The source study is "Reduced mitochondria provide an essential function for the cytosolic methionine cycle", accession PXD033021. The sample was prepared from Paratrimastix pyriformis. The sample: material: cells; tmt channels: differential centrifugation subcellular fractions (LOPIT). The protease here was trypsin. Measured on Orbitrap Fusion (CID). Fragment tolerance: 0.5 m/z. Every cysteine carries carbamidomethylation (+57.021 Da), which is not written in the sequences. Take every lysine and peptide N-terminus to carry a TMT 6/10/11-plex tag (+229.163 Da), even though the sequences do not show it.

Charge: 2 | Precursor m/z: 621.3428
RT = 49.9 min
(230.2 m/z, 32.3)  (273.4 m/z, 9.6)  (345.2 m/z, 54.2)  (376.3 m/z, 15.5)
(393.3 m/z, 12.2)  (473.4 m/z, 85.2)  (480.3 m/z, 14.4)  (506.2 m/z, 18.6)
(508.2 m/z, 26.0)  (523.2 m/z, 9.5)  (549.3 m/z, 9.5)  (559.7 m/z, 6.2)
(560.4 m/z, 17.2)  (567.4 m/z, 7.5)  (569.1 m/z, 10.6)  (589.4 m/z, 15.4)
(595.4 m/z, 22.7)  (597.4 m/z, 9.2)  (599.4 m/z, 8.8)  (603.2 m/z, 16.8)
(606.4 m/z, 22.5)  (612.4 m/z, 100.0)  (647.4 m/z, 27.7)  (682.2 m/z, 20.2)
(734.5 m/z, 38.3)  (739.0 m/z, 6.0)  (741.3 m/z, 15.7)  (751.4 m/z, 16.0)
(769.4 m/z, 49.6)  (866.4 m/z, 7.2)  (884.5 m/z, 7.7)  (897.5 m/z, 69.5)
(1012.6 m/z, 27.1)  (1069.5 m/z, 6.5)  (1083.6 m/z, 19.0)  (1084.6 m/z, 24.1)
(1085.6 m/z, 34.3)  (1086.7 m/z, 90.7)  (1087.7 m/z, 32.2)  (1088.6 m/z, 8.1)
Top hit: DYSSSPK (0.99)
PTMs: only the fixed ones; Elemental formula: C49[13C]8H90N10[15N]2O18; Calculated monoisotopic mass: 1240.6705 Da; Mass error: +0.4 ppm; Bonds covered: 6 of 6; Protein match: COP9 signalosome complex subunit 1 (PAPYR_806, A0ABQ8UWF7); Precursor neutral mass: 1240.671 Da
Fragment matches: 376.3 [y1+], 473.4 [y2+], 560.4 [y3+], 647.4 [y4+], 734.5 [y5+], 897.5 [y6+], 345.2 [b1+], 508.2 [b2+], 595.4 [b3+], 682.2 [b4+], 769.4 [b5+], 866.4 [b6+], 751.4 [b5-H2O+], 480.3 [a2+], 567.4 [a3+], 612.4 [parent-H2O++]